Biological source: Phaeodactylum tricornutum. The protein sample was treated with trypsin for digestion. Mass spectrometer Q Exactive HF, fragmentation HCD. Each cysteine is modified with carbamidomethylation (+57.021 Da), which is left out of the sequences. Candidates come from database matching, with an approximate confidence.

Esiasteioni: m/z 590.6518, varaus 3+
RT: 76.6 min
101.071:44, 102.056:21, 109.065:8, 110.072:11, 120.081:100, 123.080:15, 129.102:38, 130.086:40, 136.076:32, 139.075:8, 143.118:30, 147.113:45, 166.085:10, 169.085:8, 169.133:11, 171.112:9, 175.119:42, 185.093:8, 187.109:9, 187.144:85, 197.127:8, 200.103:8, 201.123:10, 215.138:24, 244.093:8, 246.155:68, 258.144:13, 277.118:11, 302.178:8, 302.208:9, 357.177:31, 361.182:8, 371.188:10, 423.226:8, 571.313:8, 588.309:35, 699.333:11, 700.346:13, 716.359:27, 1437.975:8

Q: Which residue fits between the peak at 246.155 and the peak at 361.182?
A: The peaks are 115.027 apart, matching aspartate (D) with residue mass 115.027.

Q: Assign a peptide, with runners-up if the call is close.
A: LDQLTLEQLQNIDAR
Estimated probability: 99%

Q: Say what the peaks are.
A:
- immonium Q, 101.071
- immonium E, 102.056
- y1, 175.119
- a2, 201.123
- y2, 246.155
- b3, 357.177
- y3, 361.182
- b5, 571.313
- y5, 588.309
- y6-NH3, 699.333

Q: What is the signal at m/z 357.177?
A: Identity of m/z 357.177: b3 - the first 3 residues (LDQ), charge 1+.

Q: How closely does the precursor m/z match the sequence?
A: The deviation from the calculated m/z of 590.6513 is +0.9 ppm.